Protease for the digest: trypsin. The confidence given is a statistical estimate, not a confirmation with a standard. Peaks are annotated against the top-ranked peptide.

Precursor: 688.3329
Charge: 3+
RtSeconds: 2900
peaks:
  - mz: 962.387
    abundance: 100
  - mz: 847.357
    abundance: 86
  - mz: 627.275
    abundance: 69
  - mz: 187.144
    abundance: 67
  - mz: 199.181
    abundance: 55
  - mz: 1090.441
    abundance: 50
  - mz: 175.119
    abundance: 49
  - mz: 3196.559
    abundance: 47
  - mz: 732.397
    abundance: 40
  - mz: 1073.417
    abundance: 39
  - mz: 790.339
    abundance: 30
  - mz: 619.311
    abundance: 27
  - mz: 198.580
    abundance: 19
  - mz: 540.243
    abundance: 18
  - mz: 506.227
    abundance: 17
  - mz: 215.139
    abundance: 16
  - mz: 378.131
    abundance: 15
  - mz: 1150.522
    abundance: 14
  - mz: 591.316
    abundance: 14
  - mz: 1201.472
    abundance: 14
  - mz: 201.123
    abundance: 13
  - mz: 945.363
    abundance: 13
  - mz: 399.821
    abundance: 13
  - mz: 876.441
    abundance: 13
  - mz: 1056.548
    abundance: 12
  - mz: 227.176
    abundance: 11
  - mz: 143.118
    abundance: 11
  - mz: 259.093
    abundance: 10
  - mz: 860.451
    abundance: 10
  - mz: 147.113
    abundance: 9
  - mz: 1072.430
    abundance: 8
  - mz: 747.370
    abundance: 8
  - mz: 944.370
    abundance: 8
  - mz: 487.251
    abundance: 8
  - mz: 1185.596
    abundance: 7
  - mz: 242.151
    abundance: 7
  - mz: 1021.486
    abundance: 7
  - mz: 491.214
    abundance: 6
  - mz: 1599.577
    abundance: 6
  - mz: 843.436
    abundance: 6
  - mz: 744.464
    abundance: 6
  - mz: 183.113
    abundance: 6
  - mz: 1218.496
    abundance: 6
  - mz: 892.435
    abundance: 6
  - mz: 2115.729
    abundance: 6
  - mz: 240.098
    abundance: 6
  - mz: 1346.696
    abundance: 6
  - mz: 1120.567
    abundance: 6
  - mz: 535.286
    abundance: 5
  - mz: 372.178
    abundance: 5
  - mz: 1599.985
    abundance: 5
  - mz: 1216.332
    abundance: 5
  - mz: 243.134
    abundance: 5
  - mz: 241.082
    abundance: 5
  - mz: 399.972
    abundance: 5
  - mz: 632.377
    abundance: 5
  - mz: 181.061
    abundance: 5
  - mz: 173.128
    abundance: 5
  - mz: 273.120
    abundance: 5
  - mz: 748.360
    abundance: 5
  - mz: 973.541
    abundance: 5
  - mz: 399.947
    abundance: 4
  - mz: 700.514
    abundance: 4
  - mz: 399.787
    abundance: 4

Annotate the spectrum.
175.119 -> y1 +R | 540.243 -> y4 +SYD | 627.275 -> y5 +S | 790.339 -> y6 +Y | 847.357 -> y7 +G | 962.387 -> y8 +N(deam) | 1090.441 -> y9 +Q | 1218.496 -> y10 +Q | 227.176 -> b2 +II | 732.397 -> b6 | 973.541 -> b8 +LQ | 273.120 -> y2-NH3 | 944.370 -> y8-H2O | 945.363 -> y8-NH3 | 1072.430 -> y9-H2O | 1073.417 -> y9-NH3 | 1201.472 -> y10-NH3 | 199.181 -> a2 | 242.151 -> LQ internal | 378.131 -> DDF internal | 491.214 -> DDFL internal | 506.227 -> KDDF internal

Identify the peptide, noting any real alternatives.
1) IIKDDFLQQN(deam)GYSSYDR | 0.99

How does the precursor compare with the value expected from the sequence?
Expected m/z 688.3287; deviation +6.1 ppm.

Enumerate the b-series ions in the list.
b2, b6 and b8.